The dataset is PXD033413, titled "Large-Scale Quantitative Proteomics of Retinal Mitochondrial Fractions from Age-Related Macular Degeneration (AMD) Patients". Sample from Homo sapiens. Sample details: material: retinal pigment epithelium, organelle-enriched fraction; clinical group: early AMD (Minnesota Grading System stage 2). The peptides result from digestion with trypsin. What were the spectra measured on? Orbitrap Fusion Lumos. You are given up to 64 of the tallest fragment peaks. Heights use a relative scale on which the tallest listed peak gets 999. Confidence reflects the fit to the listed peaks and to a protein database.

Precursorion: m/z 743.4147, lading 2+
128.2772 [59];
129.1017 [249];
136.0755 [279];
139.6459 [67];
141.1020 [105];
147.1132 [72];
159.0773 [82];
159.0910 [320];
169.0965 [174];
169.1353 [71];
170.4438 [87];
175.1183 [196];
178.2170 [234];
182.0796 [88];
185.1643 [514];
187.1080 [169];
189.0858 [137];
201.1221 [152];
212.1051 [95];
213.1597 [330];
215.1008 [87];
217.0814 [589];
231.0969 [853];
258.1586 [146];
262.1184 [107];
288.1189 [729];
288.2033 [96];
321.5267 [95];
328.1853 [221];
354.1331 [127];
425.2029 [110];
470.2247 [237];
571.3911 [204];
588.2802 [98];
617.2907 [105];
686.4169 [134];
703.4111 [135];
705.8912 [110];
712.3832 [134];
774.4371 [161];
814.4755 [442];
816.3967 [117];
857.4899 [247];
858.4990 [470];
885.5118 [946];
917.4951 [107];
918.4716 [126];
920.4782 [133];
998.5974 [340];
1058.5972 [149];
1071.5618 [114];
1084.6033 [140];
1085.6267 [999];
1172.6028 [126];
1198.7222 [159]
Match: SEALSIAQDIVALR
Probability correct: 99%
Alternatives: none
Molecular formula: C64H112N18O22; Theoretical neutral mass: 1484.8199 Da; Precursor mass error: -3.4 ppm; Matched intensity: 51%; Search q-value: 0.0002; From protein: Retinol-binding protein 3 (RBP3, P10745); Protein's organism: Homo sapiens; Precursor neutral mass: 1484.815 Da; Specificity: one end was not made by the enzyme; Order not shown by the fragments: S1-E2, I10-A12
Assignments: 175.1183 is y1 | 185.1643 is int IV-CO | 189.0858 is a2 | 201.1221 is int LS | 213.1597 is int IV | 217.0814 is b2 | 288.1189 is b3 | 288.2033 is y2 | 328.1853 is int DIV | 470.2247 is b5-H2O | 571.3911 is y5 | 686.4169 is y6 | 814.4755 is y7 | 885.5118 is y8 | 998.5974 is y9 | 1085.6267 is y10 | 1198.7222 is y11